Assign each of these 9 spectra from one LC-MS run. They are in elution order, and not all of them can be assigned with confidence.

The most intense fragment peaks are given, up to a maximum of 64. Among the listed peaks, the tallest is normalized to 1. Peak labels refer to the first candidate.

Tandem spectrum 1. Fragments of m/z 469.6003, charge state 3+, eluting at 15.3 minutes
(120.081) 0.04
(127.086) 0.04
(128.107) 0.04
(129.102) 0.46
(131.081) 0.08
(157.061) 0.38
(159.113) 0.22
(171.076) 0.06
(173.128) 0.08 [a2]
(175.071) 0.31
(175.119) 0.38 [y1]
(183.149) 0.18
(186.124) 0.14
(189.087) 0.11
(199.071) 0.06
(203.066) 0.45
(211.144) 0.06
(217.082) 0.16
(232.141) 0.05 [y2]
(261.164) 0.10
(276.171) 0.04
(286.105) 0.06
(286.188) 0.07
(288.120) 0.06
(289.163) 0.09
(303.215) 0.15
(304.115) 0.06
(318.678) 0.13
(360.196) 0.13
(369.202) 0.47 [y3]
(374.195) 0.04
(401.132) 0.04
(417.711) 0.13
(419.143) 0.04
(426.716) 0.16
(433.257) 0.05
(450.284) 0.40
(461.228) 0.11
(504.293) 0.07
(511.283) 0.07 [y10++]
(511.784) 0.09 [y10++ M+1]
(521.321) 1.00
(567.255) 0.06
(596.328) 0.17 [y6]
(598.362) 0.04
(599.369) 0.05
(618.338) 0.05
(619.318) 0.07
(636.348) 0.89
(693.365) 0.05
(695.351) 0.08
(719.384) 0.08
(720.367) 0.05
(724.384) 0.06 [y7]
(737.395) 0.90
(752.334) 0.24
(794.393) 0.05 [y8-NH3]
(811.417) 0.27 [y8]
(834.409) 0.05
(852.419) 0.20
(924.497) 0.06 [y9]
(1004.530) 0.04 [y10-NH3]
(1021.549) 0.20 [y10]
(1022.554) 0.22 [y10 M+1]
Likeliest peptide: VTGKPISQGGIHGR
P(correct): 0.99
Also possible: none found
Modifications: none
Protein's organism: Mus musculus
Specificity: one end was not made by the enzyme

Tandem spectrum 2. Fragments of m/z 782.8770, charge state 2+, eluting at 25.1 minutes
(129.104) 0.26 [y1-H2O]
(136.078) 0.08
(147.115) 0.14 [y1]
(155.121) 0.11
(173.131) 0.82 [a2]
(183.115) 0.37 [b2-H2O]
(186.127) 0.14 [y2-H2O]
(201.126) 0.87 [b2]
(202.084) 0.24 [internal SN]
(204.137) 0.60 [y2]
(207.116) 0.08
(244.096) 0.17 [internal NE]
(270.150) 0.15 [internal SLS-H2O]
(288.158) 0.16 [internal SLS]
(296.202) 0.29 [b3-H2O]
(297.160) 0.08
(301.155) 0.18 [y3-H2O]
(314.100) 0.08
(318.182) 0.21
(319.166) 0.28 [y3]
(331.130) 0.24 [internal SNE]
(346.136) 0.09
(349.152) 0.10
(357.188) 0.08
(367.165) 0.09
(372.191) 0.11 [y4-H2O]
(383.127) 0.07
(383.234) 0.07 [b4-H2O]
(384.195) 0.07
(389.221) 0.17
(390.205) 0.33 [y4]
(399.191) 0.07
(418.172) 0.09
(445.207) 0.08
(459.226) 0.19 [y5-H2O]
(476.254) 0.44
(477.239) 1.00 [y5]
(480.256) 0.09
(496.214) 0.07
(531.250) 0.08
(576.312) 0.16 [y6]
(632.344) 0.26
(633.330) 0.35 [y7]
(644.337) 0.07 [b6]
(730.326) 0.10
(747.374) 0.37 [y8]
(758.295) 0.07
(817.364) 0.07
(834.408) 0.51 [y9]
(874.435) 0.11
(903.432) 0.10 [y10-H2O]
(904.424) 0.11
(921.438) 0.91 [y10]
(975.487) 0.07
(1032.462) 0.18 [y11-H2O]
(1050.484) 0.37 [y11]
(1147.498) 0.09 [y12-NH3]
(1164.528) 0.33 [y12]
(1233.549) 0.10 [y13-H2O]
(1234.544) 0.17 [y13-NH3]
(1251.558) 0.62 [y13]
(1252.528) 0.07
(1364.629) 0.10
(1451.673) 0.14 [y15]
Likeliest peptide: ISLSNESSNGVSAN(deam)GK
P(correct): 0.75
Also possible: ISLSNESSN(deam)GVSANGK 0.20
The fragments leave the site open.
Protein's organism: Mus musculus

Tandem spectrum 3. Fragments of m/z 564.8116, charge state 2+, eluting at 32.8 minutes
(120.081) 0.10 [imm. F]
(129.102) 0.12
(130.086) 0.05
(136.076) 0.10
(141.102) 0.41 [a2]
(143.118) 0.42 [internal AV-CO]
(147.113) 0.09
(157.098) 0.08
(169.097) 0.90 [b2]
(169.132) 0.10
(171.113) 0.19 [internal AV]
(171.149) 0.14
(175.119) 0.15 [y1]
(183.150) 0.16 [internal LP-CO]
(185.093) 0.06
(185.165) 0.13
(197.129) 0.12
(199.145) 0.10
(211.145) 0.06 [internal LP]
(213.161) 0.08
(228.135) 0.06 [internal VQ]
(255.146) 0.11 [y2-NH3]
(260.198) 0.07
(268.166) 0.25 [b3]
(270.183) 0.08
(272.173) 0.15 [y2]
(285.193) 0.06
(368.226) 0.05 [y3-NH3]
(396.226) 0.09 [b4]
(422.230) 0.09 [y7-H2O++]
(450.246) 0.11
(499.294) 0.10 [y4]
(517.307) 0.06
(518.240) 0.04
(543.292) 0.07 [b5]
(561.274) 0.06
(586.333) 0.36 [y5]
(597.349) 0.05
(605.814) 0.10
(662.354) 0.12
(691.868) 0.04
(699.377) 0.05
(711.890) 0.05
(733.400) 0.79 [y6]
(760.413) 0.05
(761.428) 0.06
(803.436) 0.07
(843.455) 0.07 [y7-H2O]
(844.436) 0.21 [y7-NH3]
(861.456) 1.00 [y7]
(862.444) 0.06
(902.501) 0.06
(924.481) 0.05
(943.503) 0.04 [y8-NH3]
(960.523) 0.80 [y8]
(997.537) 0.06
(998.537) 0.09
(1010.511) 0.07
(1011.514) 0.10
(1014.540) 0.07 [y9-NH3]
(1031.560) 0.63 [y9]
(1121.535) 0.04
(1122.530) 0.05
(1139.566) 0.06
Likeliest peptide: PAVQFSNLPR
P(correct): 0.99
Also possible: none found
Modifications: none
Protein's organism: Mus musculus

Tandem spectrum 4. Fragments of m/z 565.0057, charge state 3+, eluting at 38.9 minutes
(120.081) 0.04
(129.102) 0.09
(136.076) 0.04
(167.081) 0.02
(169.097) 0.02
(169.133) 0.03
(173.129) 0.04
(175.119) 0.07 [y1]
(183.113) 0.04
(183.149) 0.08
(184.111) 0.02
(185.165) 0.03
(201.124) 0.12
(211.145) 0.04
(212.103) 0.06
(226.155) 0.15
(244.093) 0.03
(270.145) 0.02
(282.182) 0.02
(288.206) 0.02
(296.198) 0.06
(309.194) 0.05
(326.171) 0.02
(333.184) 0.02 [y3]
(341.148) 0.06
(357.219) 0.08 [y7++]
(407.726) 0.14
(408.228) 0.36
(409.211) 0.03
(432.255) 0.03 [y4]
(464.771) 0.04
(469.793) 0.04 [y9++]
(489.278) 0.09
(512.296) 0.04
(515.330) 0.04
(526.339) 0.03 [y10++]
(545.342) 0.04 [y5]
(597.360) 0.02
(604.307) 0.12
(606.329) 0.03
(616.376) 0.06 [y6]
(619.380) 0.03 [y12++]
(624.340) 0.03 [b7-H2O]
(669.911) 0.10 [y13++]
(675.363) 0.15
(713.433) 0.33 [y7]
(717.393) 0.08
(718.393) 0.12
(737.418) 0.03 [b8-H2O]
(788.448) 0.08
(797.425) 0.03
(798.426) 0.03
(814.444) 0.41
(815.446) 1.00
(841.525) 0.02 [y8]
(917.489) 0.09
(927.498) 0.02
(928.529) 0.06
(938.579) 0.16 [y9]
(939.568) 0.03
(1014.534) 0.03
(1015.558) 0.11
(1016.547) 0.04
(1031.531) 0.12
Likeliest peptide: GT(-h2o)TITSVLPKPALVASR
P(correct): 0.55
Also possible: GTT(-h2o)ITSVLPKPALVASR 0.30
The fragments leave the site open.
Protein's organism: Mus musculus

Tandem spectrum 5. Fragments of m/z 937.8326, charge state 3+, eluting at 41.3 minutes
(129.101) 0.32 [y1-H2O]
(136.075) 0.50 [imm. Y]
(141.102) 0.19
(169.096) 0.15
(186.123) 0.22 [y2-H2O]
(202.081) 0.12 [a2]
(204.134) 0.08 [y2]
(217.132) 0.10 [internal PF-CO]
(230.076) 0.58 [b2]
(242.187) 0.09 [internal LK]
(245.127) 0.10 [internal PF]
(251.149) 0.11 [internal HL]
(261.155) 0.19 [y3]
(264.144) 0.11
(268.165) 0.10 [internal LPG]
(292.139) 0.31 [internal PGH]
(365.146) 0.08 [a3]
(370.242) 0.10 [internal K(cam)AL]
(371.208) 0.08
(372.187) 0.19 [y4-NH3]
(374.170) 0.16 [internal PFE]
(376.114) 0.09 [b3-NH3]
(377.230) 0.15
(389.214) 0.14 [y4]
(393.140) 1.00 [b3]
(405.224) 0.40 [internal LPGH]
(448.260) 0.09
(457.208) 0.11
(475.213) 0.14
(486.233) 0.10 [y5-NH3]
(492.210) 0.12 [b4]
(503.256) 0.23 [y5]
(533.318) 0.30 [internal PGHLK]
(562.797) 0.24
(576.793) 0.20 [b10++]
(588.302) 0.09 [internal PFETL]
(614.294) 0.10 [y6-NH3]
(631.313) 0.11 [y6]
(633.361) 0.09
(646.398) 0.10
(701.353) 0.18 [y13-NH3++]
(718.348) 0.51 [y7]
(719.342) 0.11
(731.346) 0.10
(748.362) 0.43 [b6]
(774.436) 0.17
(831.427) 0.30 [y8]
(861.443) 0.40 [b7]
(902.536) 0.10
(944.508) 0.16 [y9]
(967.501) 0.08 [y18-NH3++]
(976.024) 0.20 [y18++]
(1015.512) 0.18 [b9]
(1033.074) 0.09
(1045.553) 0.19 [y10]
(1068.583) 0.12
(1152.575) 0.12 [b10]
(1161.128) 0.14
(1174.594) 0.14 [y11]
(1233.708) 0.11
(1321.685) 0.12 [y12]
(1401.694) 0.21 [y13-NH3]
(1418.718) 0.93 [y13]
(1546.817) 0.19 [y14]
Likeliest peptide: NDYVK(cam)ALPGHLKPFETLLSQNQGGK
P(correct): 0.75
Also possible: none found

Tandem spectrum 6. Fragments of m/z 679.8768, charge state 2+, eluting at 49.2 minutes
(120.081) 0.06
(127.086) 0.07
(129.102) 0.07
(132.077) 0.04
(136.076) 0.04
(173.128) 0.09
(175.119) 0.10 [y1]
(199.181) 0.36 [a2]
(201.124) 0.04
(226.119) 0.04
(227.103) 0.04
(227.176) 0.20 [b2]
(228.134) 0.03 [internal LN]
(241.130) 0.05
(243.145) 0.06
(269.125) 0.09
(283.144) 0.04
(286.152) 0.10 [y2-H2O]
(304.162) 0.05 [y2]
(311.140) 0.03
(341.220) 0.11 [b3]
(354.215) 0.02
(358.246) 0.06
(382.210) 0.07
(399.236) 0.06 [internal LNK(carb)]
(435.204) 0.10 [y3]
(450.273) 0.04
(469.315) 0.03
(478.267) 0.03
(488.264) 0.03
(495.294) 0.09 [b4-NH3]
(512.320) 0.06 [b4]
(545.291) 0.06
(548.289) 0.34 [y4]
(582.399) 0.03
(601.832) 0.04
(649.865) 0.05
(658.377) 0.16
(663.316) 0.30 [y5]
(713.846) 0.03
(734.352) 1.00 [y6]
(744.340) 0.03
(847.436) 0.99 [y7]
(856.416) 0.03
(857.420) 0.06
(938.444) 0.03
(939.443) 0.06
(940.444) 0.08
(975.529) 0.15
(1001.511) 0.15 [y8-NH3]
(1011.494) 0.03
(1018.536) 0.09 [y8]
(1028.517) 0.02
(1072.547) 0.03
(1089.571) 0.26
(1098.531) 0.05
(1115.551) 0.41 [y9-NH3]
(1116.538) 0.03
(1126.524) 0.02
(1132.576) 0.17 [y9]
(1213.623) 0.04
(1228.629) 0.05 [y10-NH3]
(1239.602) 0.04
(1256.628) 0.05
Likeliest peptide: LLNK(carb)LADLMER
P(correct): 0.85
Also possible: none found
Modifications: carbamylation on K4

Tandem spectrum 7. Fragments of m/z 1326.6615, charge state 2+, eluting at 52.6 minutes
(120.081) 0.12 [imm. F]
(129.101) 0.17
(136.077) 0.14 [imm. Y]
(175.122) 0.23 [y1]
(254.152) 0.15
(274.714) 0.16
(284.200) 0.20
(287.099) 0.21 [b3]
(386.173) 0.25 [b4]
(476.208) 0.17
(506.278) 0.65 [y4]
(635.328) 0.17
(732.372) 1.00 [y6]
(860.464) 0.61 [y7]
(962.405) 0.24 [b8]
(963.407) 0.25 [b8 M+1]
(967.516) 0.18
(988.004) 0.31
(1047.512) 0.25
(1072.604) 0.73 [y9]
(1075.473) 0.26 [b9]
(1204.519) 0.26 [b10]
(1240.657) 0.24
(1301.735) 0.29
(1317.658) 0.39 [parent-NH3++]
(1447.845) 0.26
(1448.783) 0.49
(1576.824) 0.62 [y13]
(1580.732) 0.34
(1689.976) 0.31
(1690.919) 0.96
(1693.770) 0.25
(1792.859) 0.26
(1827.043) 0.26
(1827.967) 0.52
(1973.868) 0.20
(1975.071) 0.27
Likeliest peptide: GDNVYEFHLEFLDLVKPEPAYR isolated at M+1
P(correct): 0.90
Also possible: none found
Modifications: none
Protein's organism: Mus musculus

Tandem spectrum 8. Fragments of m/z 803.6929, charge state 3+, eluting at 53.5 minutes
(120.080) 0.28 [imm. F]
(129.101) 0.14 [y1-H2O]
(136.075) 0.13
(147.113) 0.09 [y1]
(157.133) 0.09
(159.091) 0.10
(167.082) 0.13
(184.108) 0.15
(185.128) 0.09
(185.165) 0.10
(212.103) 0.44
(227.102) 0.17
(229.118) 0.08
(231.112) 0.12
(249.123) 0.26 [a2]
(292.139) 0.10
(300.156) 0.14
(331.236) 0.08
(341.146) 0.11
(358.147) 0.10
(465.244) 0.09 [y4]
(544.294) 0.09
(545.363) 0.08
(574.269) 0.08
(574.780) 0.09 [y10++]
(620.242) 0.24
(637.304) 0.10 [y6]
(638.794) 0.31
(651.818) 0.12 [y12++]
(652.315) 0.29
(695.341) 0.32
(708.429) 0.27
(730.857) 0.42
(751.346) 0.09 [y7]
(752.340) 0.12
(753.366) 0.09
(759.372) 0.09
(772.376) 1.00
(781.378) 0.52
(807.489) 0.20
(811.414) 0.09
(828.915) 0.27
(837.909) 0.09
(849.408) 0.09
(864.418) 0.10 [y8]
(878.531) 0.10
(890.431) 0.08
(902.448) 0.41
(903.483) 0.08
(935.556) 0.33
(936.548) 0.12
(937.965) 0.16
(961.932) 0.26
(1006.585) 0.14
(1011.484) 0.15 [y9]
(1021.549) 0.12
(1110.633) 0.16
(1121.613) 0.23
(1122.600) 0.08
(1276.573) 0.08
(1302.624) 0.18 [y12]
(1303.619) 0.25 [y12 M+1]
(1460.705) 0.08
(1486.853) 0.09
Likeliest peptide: EFPNPEMFDPGHFLNGN(deam)GNFK
P(correct): 0.75
Also possible: EFPNPEMFDPGHFLN(deam)GNGNFK 0.10
The fragments leave the site open.
Protein's organism: Mus musculus

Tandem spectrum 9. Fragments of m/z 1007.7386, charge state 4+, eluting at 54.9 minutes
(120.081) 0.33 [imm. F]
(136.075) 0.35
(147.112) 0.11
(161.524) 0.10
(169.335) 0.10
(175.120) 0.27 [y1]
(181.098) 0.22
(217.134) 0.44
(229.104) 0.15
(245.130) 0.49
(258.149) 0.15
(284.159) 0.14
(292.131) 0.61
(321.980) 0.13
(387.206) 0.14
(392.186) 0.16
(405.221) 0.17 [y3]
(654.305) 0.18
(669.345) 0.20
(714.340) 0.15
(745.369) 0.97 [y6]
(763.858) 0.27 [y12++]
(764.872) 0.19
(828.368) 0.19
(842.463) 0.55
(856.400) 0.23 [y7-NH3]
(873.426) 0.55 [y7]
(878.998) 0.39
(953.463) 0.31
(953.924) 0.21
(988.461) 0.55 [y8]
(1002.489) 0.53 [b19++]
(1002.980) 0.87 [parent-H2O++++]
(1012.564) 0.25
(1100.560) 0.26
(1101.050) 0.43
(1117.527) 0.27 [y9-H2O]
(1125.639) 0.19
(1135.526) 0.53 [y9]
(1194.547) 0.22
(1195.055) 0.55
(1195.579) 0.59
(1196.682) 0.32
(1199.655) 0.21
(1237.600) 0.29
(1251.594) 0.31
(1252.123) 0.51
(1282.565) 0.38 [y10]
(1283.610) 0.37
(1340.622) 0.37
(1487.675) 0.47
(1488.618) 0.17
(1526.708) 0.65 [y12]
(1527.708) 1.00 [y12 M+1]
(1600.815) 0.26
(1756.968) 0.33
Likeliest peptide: LFVTHGGMNSVMEAVHHGVPMVGIPFFFDQPENMVR isolated at M+1
P(correct): 0.85
Also possible: none found
Modifications: none
Protein's organism: Mus musculus

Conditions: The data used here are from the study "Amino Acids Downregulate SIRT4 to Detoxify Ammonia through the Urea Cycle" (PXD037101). Material from Mus musculus was analysed. The study asks how amino acids regulate ammonia removal and shows that SIRT4 removes lysine carbamylation from ornithine transcarbamylase (OTC K307) to inactivate it. These two runs are carbamyl-lysine-enriched peptide analyses of mouse liver, used to screen for carbamylated proteins. The sample: material: liver; extract: carbamyl-lysine peptide immunoenrichment. Protease for the digest: trypsin. The mass spectrometer used was Orbitrap Fusion Lumos, with HCD as the fragmentation method.